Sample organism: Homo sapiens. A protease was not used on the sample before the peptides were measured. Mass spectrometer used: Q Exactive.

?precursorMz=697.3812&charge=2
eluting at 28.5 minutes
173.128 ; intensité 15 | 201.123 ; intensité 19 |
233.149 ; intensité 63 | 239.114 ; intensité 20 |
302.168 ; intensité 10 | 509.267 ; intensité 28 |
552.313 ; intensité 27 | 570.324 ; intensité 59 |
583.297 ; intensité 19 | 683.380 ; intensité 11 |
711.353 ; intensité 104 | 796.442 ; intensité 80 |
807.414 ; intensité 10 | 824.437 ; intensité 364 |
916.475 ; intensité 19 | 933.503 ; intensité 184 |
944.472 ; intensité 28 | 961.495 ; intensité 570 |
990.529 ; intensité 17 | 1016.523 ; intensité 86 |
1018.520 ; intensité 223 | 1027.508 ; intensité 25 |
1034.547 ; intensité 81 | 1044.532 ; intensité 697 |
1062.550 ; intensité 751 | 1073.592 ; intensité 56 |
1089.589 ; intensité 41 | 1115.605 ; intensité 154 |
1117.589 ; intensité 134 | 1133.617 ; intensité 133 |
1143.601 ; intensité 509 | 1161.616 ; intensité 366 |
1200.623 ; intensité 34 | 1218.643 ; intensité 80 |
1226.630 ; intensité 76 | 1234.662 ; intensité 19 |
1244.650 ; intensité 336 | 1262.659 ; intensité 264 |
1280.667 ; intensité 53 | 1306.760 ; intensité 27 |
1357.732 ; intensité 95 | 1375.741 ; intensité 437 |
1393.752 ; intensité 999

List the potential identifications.
1. SPRNQQLHTVTL (confidence 99%)

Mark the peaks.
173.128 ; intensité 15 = internal TV-CO | 201.123 ; intensité 19 = internal TV |
233.149 ; intensité 63 = y(2) | 239.114 ; intensité 20 = internal HT |
302.168 ; intensité 10 = internal TVT | 509.267 ; intensité 28 = unknown |
552.313 ; intensité 27 = y(5)-H2O | 570.324 ; intensité 59 = y(5) |
583.297 ; intensité 19 = b(5) | 683.380 ; intensité 11 = unknown |
711.353 ; intensité 104 = b(6) | 796.442 ; intensité 80 = a(7) |
807.414 ; intensité 10 = b(7)-NH3 | 824.437 ; intensité 364 = b(7) |
916.475 ; intensité 19 = unknown | 933.503 ; intensité 184 = a(8) |
944.472 ; intensité 28 = b(8)-NH3 | 961.495 ; intensité 570 = b(8) |
990.529 ; intensité 17 = unknown | 1016.523 ; intensité 86 = unknown |
1018.520 ; intensité 223 = unknown | 1027.508 ; intensité 25 = unknown |
1034.547 ; intensité 81 = a(9) | 1044.532 ; intensité 697 = b(9)-H2O |
1062.550 ; intensité 751 = b(9) | 1073.592 ; intensité 56 = unknown |
1089.589 ; intensité 41 = unknown | 1115.605 ; intensité 154 = unknown |
1117.589 ; intensité 134 = unknown | 1133.617 ; intensité 133 = a(10) |
1143.601 ; intensité 509 = b(10)-H2O | 1161.616 ; intensité 366 = b(10) |
1200.623 ; intensité 34 = unknown | 1218.643 ; intensité 80 = unknown |
1226.630 ; intensité 76 = unknown | 1234.662 ; intensité 19 = a(11) |
1244.650 ; intensité 336 = b(11)-H2O | 1262.659 ; intensité 264 = b(11) |
1280.667 ; intensité 53 = unknown | 1306.760 ; intensité 27 = unknown |
1357.732 ; intensité 95 = unknown | 1375.741 ; intensité 437 = unknown |
1393.752 ; intensité 999 = p

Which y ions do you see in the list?
y2 and y5.

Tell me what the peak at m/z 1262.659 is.
The m/z 1262.659 peak is b(11), meaning the first 11 residues (SPRNQQLHTVT), charge 1+.

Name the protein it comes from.
ETS-related transcription factor Elf-1 (ELF1, P32519), residues 432 to 443.